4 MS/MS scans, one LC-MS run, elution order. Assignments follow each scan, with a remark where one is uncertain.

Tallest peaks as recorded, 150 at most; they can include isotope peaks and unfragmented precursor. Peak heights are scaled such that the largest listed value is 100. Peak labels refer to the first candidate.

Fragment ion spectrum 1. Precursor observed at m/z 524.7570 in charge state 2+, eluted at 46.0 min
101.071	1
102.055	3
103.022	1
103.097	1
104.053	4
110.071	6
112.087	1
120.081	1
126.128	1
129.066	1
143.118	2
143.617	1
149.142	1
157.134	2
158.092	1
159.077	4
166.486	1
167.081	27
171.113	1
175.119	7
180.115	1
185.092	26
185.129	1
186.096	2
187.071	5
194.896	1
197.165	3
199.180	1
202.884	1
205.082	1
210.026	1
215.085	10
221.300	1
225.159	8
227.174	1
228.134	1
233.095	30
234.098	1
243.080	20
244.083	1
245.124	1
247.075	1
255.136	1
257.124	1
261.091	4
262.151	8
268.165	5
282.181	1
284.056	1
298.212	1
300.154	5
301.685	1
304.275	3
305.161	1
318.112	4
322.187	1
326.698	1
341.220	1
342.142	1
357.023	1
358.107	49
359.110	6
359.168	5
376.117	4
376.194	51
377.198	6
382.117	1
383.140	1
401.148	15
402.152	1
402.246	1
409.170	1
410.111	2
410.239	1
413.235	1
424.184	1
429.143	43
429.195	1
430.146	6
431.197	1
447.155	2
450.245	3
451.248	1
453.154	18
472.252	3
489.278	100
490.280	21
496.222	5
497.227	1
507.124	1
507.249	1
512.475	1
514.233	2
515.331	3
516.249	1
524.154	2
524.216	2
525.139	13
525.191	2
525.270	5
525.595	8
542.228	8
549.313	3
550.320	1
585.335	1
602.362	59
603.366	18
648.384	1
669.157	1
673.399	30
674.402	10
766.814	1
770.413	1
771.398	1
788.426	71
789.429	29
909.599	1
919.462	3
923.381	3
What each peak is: 489.278 is y4, 788.426 is y7, 602.362 is y5, 376.194 is y3, 358.107 is b3-H2O, 429.143 is b4-H2O, 673.399 is y6, 233.095 is a2, 789.429 is y7 isotope, 490.280 is y4 isotope, 243.080 is b2-H2O, 603.366 is y5 isotope, 674.402 is y6 isotope, 262.151 is y2, 542.228 is b5-H2O, 175.119 is y1, 359.110 is b3-H2O isotope, 377.198 is y3 isotope, 430.146 is b4-H2O isotope, 300.154 is int(DAL), 359.168 is y3-NH3, 187.071 is int(DA), 376.117 is b3, 261.091 is b2, 318.112 is int(MDA), 159.077 is int(DA-CO), 104.053 is M immonium, 102.055 is a1, 472.252 is y4-NH3, 919.462 is y8, 447.155 is b4, 157.134 is int(AL-CO), 247.075 is int(MD), 245.124 is y2-NH3, 234.098 is a2 isotope, 185.129 is int(AL), 199.180 is int(LI-CO), 770.413 is y7-H2O, 228.134 is int(IN), 516.249 is p-NH3++, 585.335 is y5-NH3, 771.398 is y7-NH3, 158.092 is y1-NH3, 244.083 is b2-H2O isotope, 301.685 is y5++, 341.220 is int(LIN), 431.197 is int(MDAL), 112.087 is R-NH3 immonium, 227.174 is int(LI), 298.212 is int(ALI)
Rank 1: EMDALINSR
Certainty: 0.99
PTMs: none; Mass error: -2.3 ppm; Protein's organism: Homo sapiens

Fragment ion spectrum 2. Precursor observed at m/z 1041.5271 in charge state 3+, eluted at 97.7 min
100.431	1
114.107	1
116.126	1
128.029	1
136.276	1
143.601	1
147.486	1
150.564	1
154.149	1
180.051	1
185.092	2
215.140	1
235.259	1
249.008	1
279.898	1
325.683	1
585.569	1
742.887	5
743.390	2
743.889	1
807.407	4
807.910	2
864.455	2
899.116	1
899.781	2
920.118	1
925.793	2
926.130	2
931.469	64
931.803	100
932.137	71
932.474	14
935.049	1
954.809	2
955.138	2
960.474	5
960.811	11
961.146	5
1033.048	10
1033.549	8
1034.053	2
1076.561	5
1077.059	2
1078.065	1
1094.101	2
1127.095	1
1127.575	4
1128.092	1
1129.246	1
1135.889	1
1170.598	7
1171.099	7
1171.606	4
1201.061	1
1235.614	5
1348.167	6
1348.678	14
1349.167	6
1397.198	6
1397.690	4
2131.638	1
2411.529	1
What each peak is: 931.803 is y25+++ isotope, 932.137 is y25+++ 2nd isotope, 931.469 is y25+++, 1348.678 is y24++ isotope, 932.474 is y25+++ 3rd isotope, 960.811 is y26+++ isotope, 1033.048 is y18++, 1033.549 is y18++ isotope, 1170.598 is y21++, 1171.099 is y21++ isotope, 1348.167 is y24++, 961.146 is y26+++ 2nd isotope, 960.474 is y26+++, 742.887 is y13++, 1076.561 is y19++, 807.407 is y14++, 1171.606 is y21++ 2nd isotope, 1034.053 is y18++ 2nd isotope, 743.390 is y13++ isotope, 807.910 is y14++ isotope, 1077.059 is y19++ isotope, 1127.095 is y20++, 743.889 is y13++ 2nd isotope, 215.140 is a2
Rank 1: ELSPPEESTSPQIIEPSSDVESREPILR with an M+1 precursor
Certainty: 0.90
PTMs: none; Protein's organism: Homo sapiens

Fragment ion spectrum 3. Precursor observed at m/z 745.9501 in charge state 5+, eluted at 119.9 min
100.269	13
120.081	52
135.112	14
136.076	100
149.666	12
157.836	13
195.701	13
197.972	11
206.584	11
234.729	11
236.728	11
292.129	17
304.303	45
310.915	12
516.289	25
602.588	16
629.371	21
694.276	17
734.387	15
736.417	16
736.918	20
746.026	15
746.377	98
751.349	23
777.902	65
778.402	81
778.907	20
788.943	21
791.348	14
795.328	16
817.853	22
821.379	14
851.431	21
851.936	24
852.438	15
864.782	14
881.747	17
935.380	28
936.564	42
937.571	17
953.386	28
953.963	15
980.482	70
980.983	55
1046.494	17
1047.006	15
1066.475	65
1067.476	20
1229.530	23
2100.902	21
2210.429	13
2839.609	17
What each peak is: 136.076 is Y immonium, 778.402 is y14++ isotope, 980.482 is y18++, 777.902 is y14++, 1066.475 is b10, 980.983 is y18++ isotope, 120.081 is F immonium, 936.564 is y8, 935.380 is b9-H2O, 953.386 is b9, 516.289 is y4, 851.936 is y15++ isotope, 1229.530 is b11, 817.853 is b14++, 851.431 is y15++, 629.371 is y5, 778.907 is y14++ 2nd isotope, 1067.476 is b10 isotope, 694.276 is b6, 937.571 is y8 isotope, 292.129 is int(YQ), 795.328 is b7, 852.438 is y15++ 2nd isotope, 734.387 is y13++
Rank 1: DDRGSYTASIYQNYMGNSFSGYSHSPPLLQVNR with an M+1 precursor
Certainty: 0.90
PTMs: none; Protein's organism: Homo sapiens

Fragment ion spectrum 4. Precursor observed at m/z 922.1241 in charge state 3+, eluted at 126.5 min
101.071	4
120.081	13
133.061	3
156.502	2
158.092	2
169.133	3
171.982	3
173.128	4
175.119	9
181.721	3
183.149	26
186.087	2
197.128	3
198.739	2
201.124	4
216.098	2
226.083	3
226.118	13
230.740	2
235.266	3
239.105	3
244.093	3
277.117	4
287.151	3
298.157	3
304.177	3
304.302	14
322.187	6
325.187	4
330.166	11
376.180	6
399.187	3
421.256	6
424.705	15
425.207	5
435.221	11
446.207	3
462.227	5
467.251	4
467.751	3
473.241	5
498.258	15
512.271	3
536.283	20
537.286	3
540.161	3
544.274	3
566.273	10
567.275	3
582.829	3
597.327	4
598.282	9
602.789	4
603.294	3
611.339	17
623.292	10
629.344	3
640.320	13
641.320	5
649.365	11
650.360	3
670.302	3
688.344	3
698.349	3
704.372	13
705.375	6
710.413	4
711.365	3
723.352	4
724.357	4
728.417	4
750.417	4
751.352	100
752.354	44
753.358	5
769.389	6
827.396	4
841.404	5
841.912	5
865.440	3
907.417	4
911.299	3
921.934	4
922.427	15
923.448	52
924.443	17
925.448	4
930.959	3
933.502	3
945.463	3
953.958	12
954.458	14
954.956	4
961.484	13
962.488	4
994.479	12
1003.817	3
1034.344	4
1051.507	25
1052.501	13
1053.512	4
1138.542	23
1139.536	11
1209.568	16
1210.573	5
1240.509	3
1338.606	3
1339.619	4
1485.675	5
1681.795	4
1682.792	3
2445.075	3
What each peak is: 1051.507 is y10, 1138.542 is y11, 611.339 is b6-H2O, 1209.568 is y12, 954.458 is y18++ isotope, 226.118 is int(GAP), 120.081 is F immonium, 994.479 is y9, 953.958 is y18++, 1139.536 is y11 isotope, 435.221 is y4, 330.166 is b3, 598.282 is y5, 473.241 is int(PVFE), 841.404 is y16++, 1485.675 is y14, 841.912 is y16++ isotope, 462.227 is y8++, 1210.573 is y12 isotope, 101.071 is Q immonium, 325.187 is int(QPV), 201.124 is b2, 1339.619 is y13 isotope, 954.956 is y18++ 2nd isotope, 728.417 is b7, 173.128 is a2, 1681.795 is y16, 710.413 is b7-H2O, 698.349 is int(PQPVFE), 1682.792 is y16 isotope, 629.344 is b6, 1338.606 is y13, 512.271 is b5-H2O, 544.274 is int(PVFEA), 945.463 is y18-NH3++, 711.365 is y6, 216.098 is int(ASG)
Rank 1: SLELSVVEPQPVFEASGAPDIYSSNK with an M+1 precursor
Certainty: 0.80
Alternatives: SLELSVVEPQ[Deamidated]PVFEASGAPDIYSSNK (confidence 0.10)
Protein's organism: Homo sapiens

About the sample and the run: Sampled organism(s): Homo sapiens. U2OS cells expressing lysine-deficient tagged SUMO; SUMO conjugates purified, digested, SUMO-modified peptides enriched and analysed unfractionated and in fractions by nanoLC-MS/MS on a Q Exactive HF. Recorded for this sample: strain: U2OS; material: cells; method: Q Exactive HF. Protease: trypsin. Fragmentation used: HCD.